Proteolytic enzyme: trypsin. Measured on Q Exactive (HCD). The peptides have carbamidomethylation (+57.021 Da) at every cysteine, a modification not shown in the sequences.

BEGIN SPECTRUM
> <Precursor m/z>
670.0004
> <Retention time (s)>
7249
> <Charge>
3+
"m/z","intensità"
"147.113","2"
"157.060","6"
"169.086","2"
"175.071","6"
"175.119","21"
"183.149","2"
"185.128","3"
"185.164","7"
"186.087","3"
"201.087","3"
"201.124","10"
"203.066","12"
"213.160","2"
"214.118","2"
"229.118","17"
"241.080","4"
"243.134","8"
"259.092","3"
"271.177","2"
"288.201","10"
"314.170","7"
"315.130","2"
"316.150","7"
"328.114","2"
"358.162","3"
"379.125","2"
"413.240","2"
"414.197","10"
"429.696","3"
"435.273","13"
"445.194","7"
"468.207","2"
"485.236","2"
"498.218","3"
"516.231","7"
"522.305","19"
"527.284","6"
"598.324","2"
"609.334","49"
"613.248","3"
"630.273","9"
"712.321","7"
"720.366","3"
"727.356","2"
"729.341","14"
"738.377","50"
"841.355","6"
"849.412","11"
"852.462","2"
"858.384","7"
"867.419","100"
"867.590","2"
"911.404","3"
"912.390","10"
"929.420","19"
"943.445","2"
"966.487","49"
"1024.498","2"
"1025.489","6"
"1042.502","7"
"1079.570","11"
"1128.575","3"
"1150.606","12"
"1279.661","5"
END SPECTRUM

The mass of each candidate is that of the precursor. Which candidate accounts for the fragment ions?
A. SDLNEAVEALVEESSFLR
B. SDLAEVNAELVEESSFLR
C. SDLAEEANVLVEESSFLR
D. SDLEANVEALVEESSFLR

SDLEANVEALVEESSFLR, candidate D. Matched b and y ions per candidate: 18 for A, 16 for B, 14 for C and 20 for D.

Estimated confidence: 99%
Fragment matches:
* 175.071 = a2
* 175.119 = y1
* 185.128 = internal AL
* 185.164 = internal LV-CO
* 186.087 = internal AN
* 201.087 = internal EA
* 201.124 = internal DL-CO
* 203.066 = b2
* 213.160 = internal LV
* 214.118 = internal NV
* 229.118 = internal DL
* 241.080 = internal EE-H2O
* 243.134 = internal LE
* 259.092 = internal EE
* 271.177 = y2-NH3
* 288.201 = y2
* 314.170 = internal LEA
* 315.130 = internal EAN
* 316.150 = b3
* 358.162 = internal DLE
* 413.240 = internal VEAL
* 414.197 = internal EANV
* 435.273 = y3
* 445.194 = b4
* 498.218 = b5-H2O
* 516.231 = b5
* 522.305 = y4
* 609.334 = y5
* 613.248 = b6-NH3
* 630.273 = b6
* 712.321 = b7-NH3
* 720.366 = y6-H2O
* 729.341 = b7
* 738.377 = y6
* 841.355 = b8-NH3
* 849.412 = y7-H2O
* 858.384 = b8
* 867.419 = y7
* 911.404 = b9-H2O
* 912.390 = b9-NH3
* 929.420 = b9
* 966.487 = y8
* 1024.498 = b10-H2O
* 1042.502 = b10
* 1079.570 = y9
* 1150.606 = y10
* 1279.661 = y11